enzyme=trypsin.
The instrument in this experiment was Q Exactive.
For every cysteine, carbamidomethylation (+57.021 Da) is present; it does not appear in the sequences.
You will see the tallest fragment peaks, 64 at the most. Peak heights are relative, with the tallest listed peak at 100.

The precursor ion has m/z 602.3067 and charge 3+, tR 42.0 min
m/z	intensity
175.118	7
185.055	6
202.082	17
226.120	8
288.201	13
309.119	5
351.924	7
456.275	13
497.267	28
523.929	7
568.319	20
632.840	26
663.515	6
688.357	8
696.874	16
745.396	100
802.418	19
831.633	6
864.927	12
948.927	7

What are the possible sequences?
SNNPQESHPAARVELR
Probability: 99%

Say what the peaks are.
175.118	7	y1
185.055	6	b2-NH3
202.082	17	b2
226.120	8	internal PQ
288.201	13	y2
309.119	5	none
351.924	7	none
456.275	13	y8 2+
497.267	28	y13 3+
523.929	7	none
568.319	20	y10 2+
632.840	26	y11 2+
663.515	6	none
688.357	8	y12-NH3 2+
696.874	16	y12 2+
745.396	100	y13 2+
802.418	19	y14 2+
831.633	6	none
864.927	12	none
948.927	7	none